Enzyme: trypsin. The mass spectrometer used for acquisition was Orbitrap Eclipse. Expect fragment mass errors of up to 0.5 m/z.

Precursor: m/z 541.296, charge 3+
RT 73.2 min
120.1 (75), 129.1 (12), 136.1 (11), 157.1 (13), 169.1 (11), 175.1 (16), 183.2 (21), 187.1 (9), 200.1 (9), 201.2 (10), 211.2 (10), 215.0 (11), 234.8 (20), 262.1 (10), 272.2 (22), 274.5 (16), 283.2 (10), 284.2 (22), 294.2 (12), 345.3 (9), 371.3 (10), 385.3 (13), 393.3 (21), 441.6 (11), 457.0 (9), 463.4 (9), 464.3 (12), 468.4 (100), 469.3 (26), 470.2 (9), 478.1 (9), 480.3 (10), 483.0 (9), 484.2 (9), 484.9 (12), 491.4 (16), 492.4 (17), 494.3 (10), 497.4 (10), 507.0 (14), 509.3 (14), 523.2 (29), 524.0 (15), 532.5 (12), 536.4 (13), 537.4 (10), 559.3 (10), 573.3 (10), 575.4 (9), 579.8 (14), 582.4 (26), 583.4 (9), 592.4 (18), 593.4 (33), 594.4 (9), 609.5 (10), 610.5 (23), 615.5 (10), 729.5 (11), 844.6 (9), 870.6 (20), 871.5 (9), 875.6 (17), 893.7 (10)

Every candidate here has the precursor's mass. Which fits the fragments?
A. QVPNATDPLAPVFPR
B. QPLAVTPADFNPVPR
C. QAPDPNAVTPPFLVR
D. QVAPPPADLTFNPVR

Select B (QPLAVTPADFNPVPR).

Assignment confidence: high, 99%
Fragment ions:
120.1	immonium F
157.1	y1-H2O
175.1	y1
234.8	y4 2+
272.2	y2
371.3	y3
393.3	b4-NH3
468.4	y4
469.3	y4 iso1
491.4	b5-H2O
492.4	b5-NH3
507.0	y9 2+
509.3	b5
582.4	y5
583.4	y5 iso1
593.4	b6-NH3
594.4	b6-NH3 iso1
610.5	b6
729.5	y6